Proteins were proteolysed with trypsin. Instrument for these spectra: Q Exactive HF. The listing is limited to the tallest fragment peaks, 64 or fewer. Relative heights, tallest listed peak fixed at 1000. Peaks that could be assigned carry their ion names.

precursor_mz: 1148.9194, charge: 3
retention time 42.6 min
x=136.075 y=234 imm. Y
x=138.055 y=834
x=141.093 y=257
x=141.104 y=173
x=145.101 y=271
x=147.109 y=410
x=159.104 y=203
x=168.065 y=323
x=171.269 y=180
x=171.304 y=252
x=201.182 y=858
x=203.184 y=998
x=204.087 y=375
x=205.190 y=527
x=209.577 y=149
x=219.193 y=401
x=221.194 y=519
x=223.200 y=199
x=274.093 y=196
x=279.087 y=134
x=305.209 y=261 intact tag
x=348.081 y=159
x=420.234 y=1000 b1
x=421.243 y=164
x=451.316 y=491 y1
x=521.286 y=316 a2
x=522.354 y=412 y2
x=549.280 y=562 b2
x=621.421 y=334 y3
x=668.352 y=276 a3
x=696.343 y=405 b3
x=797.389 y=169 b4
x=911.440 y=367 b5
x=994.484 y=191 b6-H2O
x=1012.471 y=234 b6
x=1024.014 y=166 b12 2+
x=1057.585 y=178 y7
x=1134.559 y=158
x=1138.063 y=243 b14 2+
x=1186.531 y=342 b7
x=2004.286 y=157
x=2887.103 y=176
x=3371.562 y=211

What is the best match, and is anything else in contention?
(+304.21)-DEFTNTC(+71.04)PSDK(+304.21)EVEIAYSDVAK(+304.21)
Confidence in the match: 90%

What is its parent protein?
Chloride intracellular channel protein (CLIC4, A0A452E998), residues 228 to 249; number of other genes with the same peptide: 1.